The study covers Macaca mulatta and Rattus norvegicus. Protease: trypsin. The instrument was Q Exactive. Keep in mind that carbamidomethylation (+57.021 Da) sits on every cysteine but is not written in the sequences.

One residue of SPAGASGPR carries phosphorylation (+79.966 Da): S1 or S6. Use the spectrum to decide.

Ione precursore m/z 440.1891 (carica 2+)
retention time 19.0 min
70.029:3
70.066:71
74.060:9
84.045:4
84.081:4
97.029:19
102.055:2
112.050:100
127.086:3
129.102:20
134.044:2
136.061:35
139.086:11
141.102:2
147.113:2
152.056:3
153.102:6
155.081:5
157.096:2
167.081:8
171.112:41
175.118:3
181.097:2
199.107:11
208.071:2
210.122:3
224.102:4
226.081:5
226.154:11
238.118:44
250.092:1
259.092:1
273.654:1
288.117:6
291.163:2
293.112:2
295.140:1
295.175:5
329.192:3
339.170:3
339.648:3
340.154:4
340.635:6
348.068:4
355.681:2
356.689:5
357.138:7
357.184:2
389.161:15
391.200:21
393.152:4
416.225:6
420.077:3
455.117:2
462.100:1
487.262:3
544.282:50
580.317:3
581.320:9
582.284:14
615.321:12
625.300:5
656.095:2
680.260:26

The modification is assigned to S1: S(ph)PAGASGPR. Take y4 at 416.225, y6 at 544.282 and y7 at 615.321: this evidence fits S1 and not S6.

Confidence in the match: firm
Peak identities: 70.066 (imm(P)), 167.081 (b2-H3PO4), 175.118 (y1), 238.118 (b3-H3PO4), 295.140 (b4-H3PO4), 329.192 (y3), 356.689 (y8++), 391.200 (prec-H3PO4++), 416.225 (y4), 487.262 (y5), 544.282 (y6), 615.321 (y7)